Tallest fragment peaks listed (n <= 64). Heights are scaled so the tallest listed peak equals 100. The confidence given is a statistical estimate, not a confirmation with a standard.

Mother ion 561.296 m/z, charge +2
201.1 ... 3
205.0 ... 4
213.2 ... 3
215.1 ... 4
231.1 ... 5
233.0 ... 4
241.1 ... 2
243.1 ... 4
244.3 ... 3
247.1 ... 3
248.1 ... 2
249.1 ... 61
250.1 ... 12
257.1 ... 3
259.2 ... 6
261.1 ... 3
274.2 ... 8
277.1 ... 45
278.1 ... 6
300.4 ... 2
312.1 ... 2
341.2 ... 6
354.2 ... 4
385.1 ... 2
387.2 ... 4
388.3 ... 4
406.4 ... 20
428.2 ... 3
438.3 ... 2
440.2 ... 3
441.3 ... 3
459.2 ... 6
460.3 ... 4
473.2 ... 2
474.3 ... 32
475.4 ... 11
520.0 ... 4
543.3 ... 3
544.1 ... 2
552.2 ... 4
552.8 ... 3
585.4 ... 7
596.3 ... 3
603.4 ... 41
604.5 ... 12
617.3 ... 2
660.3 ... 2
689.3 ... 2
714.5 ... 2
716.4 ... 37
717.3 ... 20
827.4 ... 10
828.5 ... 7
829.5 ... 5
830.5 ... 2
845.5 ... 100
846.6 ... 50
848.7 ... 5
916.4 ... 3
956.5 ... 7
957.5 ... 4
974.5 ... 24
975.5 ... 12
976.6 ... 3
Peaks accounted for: y2 at 274.2, y4 at 474.3, y5 at 603.4, y6 at 716.4, y7 at 845.5, y8 at 974.5, b2 at 277.1, b3 at 406.4, y5-H2O at 585.4, y7-H2O at 827.4, y8-H2O at 956.5, b2-H2O at 259.2, b3-H2O at 388.3, a2 at 249.1, y4 M+1 at 475.4, y5 M+1 at 604.5, y7 M+1 at 846.6, y8 M+1 at 975.5
Candidates:
1) FEELESIVR | 99%
Mods: none; Elemental formula: C50H80N12O17; Monoisotopic mass: 1120.5764 Da; Intensity explained: 73%; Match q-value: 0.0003; Observed mass: 1120.577 Da; Residues whose order the peaks leave open: S6-I7, V8-R9

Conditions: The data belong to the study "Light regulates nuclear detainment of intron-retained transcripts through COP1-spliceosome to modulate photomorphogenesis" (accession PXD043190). Sample species: Arabidopsis thaliana. Experimental condition: genotype: DCS6 overexpression (YFP tag); treatment: immunoprecipitation bait DCS6 (YFP tag). Protein cleavage by trypsin. Fragmentation by HCD; spectra measured on Orbitrap Fusion. MS2 resolution: low (0.5 m/z tolerance).